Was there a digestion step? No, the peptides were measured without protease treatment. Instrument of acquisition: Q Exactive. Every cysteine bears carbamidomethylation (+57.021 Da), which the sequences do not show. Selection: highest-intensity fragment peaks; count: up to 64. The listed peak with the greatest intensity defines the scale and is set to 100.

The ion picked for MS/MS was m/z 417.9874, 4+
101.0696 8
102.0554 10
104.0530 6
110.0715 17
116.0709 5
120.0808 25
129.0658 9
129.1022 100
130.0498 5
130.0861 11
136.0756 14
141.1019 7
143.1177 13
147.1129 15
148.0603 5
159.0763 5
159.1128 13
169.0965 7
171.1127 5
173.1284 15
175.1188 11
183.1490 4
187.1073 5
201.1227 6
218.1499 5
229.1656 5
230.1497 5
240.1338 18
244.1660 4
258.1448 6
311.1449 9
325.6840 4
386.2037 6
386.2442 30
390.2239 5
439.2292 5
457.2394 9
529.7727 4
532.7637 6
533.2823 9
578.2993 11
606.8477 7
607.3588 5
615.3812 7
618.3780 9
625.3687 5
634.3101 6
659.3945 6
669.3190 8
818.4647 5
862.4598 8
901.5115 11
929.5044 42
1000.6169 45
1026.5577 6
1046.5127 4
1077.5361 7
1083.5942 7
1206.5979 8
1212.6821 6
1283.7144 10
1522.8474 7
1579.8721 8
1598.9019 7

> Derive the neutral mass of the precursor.
(m/z − 1.00728) × 4 = 1667.920 Da.

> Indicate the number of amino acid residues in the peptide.
Residue count: 16.

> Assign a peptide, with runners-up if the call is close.
#1 AGEKAPDTKEKKPAAK | confident

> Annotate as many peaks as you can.
147.1129 y1
218.1499 y2
386.2442 y4
1000.6169 y9
1212.6821 y11
606.8477 y11++
129.0658 b2
386.2037 b4
457.2394 b5
669.3190 b7
578.2993 b11++
1283.7144 b12
1522.8474 b15
129.1022 y1-H2O
130.0861 y1-NH3
201.1227 y2-NH3
1579.8721 y15-H2O
439.2292 b5-H2O
101.0696 a2
240.1338 int. PAA
102.0554 Imm-E